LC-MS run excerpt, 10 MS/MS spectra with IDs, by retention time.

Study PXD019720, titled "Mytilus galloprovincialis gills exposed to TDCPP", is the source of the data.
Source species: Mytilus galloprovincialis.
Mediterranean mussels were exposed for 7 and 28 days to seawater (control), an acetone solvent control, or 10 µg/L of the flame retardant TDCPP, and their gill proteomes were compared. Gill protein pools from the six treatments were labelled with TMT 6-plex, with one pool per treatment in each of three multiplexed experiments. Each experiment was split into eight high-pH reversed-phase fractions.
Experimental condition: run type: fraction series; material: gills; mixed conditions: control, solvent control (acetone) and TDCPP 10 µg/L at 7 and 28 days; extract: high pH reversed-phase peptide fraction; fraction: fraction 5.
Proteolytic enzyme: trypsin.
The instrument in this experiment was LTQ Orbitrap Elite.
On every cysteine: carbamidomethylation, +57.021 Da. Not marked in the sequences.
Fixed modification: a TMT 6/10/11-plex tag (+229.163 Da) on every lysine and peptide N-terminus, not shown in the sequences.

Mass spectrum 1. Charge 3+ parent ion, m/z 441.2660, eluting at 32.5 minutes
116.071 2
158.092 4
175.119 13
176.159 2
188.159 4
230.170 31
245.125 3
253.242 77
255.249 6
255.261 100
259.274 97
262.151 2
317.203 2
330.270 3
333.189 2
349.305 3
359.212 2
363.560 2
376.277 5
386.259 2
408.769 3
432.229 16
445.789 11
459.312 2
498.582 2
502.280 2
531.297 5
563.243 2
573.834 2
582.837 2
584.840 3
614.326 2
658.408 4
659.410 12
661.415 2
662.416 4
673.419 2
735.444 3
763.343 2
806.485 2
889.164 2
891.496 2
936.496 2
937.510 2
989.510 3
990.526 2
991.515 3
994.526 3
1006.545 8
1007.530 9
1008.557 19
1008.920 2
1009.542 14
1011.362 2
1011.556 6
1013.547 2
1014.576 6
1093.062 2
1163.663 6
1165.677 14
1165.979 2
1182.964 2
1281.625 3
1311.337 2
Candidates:
* SDVTKASR (very likely, 90%)
Bonds covered: 6 of 7
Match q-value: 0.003
Annotated peaks: 175.119 is y1, 262.151 is y2, 333.189 is y3, 445.789 is y6(2+), 317.203 is b1, 432.229 is b2, 531.297 is b3, 158.092 is y1-NH3, 245.125 is y2-NH3, 673.419 is y4-NH3, 230.170 is cleaved tag

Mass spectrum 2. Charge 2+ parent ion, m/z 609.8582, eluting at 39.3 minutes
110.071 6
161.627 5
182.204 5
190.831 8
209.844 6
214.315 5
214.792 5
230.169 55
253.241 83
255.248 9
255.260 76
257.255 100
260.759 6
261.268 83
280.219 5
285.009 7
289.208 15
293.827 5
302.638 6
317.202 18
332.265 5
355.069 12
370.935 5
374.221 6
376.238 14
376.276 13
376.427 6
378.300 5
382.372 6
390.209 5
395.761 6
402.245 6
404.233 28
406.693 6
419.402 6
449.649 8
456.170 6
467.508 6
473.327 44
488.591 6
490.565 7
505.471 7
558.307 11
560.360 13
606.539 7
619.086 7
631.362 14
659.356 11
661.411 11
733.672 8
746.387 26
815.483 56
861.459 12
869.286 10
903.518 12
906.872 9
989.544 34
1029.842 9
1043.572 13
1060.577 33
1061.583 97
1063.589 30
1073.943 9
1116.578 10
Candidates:
* SSPGTSPK (near certain, 99%)
Bonds covered: 6 of 7
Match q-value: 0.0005
Annotated peaks: 376.276 is y1, 473.327 is y2, 560.360 is y3, 661.411 is y4, 815.483 is y6, 317.202 is b1, 404.233 is b2, 558.307 is b4, 659.356 is b5, 746.387 is b6, 289.208 is a1, 376.238 is a2, 631.362 is a5, 230.169 is cleaved tag

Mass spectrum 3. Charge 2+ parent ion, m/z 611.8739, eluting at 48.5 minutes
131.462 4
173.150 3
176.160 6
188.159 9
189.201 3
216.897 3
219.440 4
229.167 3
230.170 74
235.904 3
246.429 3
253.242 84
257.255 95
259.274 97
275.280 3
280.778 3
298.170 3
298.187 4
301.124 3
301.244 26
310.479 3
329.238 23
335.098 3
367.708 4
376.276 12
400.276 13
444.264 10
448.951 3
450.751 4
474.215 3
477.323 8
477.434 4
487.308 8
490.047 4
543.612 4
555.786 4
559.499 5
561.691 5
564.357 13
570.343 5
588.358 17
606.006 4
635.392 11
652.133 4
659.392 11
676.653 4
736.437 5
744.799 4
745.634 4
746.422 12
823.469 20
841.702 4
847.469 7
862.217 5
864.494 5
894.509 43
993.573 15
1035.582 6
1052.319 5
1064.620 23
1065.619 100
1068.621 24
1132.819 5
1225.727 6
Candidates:
* VASTASTK (near certain, 99%)
Bonds covered: 7 of 7
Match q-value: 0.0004
Annotated peaks: 376.276 is y1, 477.323 is y2, 564.357 is y3, 635.392 is y4, 736.437 is y5, 823.469 is y6, 894.509 is y7, 329.238 is b1, 400.276 is b2, 487.308 is b3, 588.358 is b4, 659.392 is b5, 746.422 is b6, 847.469 is b7, 570.343 is b4-H2O, 301.244 is a1, 230.170 is cleaved tag

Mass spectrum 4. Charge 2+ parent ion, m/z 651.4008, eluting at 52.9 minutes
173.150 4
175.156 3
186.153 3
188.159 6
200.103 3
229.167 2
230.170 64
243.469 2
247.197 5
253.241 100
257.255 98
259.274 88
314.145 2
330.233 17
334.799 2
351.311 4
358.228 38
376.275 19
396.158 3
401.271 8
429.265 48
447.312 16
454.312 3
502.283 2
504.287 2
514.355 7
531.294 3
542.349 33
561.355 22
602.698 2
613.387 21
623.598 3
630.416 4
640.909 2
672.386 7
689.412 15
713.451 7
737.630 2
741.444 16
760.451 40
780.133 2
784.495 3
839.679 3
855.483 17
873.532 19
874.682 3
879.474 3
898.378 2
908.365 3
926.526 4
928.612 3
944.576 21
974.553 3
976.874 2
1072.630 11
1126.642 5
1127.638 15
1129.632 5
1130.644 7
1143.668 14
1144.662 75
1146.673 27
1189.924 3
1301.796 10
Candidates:
* QAIAQNAK (near certain, 99%)
Bonds covered: 7 of 7
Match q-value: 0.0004
Annotated peaks: 376.275 is y1, 447.312 is y2, 561.355 is y3, 689.412 is y4, 760.451 is y5, 873.532 is y6, 944.576 is y7, 358.228 is b1, 429.265 is b2, 542.349 is b3, 613.387 is b4, 741.444 is b5, 855.483 is b6, 926.526 is b7, 672.386 is y4-NH3, 330.233 is a1, 401.271 is a2, 514.355 is a3, 713.451 is a5, 1301.796 is prec, 314.145 is int(AQN), 230.170 is cleaved tag

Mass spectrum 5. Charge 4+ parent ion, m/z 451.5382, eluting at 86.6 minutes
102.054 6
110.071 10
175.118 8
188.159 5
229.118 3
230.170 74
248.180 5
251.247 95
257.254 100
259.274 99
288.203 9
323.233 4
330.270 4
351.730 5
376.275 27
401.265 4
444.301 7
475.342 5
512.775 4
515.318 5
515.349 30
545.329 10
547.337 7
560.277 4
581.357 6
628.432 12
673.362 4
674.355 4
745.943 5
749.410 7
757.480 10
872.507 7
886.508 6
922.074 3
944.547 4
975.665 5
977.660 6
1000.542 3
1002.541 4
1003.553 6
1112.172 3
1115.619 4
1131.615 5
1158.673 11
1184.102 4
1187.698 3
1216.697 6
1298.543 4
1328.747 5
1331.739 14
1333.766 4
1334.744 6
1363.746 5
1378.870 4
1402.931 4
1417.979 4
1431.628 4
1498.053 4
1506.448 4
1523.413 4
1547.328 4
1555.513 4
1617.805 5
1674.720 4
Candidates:
* KDVVEEIRK (near certain, 99%)
Bonds covered: 6 of 8
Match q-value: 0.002
Annotated peaks: 376.275 is y1, 323.233 is y3(2+), 1216.697 is y8, 351.730 is b2(2+), 401.265 is b3(2+), 515.318 is b5(2+), 1158.673 is b6, 515.349 is y2-NH3, 628.432 is y3-NH3, 757.480 is y4-NH3, 886.508 is y5-NH3, 102.054 is imm. E, 230.170 is cleaved tag

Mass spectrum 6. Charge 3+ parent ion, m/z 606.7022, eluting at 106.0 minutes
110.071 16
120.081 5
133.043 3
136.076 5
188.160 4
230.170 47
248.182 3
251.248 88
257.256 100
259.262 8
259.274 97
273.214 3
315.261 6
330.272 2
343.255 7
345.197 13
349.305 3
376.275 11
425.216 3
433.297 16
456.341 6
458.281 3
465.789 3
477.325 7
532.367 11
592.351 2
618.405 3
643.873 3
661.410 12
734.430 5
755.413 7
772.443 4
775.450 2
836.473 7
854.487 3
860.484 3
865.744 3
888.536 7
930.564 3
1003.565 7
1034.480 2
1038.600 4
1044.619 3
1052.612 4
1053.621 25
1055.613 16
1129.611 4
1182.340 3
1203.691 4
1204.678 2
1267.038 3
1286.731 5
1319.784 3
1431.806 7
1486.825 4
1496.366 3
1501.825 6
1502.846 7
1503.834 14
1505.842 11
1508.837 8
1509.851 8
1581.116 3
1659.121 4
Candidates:
* DIKDNLEVGK (very likely, 90%)
Bonds covered: 9 of 9
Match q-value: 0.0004
Annotated peaks: 376.275 is y1, 433.297 is y2, 532.367 is y3, 661.410 is y4, 888.536 is y6, 1003.565 is y7, 345.197 is b1, 458.281 is b2, 930.564 is b4, 465.789 is b4(2+), 1044.619 is b5, 1286.731 is b7, 643.873 is b7(2+), 230.170 is cleaved tag

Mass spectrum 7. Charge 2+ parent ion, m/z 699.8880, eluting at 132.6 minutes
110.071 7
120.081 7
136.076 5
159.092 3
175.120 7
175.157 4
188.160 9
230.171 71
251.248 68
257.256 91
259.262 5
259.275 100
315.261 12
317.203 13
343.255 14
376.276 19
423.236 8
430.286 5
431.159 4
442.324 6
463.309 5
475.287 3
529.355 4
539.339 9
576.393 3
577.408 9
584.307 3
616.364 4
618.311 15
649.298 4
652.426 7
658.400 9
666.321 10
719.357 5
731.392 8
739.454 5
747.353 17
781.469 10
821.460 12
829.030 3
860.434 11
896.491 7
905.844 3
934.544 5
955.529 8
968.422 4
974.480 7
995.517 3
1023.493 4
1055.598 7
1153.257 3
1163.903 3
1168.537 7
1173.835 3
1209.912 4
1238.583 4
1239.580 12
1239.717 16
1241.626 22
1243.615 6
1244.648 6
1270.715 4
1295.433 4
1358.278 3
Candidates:
* SWDELYK (near certain, 98%)
Bonds covered: 6 of 6
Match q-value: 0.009
Annotated peaks: 376.276 is y1, 539.339 is y2, 652.426 is y3, 781.469 is y4, 896.491 is y5, 317.203 is b1, 618.311 is b3, 747.353 is b4, 860.434 is b5, 1023.493 is b6, 475.287 is a2, 719.357 is a4, 136.076 is imm. Y, 159.092 is imm. W, 230.171 is cleaved tag

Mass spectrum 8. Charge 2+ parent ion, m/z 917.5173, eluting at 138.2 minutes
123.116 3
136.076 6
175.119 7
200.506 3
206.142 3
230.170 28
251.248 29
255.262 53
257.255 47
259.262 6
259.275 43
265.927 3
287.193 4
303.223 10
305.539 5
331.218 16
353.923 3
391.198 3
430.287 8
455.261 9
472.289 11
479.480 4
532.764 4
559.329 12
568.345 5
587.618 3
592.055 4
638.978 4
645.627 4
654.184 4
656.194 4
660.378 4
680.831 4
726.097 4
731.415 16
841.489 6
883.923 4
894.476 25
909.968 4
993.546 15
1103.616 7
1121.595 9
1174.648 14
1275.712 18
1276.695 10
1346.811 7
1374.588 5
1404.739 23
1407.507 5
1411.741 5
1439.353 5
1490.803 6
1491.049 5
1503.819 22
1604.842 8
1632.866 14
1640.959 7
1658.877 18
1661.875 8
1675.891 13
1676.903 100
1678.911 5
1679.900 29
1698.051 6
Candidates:
* TVETAYVQQLPSLR (near certain, 99%)
Bonds covered: 10 of 13
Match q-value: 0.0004
Annotated peaks: 175.119 is y1, 472.289 is y4, 841.489 is y7, 1103.616 is y9, 1174.648 is y10, 1275.712 is y11, 1404.739 is y12, 1503.819 is y13, 331.218 is b1, 430.287 is b2, 559.329 is b3, 660.378 is b4, 731.415 is b5, 894.476 is b6, 993.546 is b7, 1121.595 is b8, 455.261 is y4-NH3, 568.345 is y5-NH3, 303.223 is a1, 391.198 is int(YVQ), 136.076 is imm. Y, 230.170 is cleaved tag

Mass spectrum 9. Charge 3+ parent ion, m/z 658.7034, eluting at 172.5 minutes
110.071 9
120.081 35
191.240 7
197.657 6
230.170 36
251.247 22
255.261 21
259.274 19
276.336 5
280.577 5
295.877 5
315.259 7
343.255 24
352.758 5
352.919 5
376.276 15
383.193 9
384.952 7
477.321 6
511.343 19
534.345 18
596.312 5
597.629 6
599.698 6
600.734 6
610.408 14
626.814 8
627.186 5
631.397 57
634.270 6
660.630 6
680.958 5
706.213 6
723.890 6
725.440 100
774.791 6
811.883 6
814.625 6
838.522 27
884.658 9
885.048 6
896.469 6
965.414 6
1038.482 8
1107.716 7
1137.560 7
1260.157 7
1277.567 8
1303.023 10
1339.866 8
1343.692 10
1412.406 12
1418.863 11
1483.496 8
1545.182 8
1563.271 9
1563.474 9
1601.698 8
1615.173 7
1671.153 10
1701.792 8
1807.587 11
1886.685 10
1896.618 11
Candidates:
* LPAVDLFENDPGTK (near certain, 99%)
Bonds covered: 9 of 13
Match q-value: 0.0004
Annotated peaks: 376.276 is y1, 477.321 is y2, 534.345 is y3, 631.397 is y4, 343.255 is b1, 511.343 is b3, 610.408 is b4, 725.440 is b5, 838.522 is b6, 1343.692 is b10, 315.259 is a1, 383.193 is int(PAVD), 120.081 is imm. F, 230.170 is cleaved tag

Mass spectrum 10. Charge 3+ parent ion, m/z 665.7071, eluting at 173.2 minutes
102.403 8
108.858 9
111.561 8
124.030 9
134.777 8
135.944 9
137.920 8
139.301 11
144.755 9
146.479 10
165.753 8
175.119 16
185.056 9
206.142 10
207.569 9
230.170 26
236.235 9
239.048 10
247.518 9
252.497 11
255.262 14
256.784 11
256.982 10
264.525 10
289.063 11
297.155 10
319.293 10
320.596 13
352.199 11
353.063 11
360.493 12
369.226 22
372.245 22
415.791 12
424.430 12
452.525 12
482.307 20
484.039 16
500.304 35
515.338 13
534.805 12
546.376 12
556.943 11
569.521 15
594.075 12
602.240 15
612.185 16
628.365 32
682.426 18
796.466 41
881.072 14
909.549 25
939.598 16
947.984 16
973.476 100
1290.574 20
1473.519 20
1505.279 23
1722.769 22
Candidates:
* AAQQTDEILNSILPPR (near certain, 99%)
Bonds covered: 10 of 15
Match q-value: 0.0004
Annotated peaks: 175.119 is y1, 369.226 is y3, 482.307 is y4, 682.426 is y6, 796.466 is y7, 909.549 is y8, 372.245 is b2, 500.304 is b3, 628.365 is b4, 973.476 is b7, 352.199 is y3-NH3, 230.170 is cleaved tag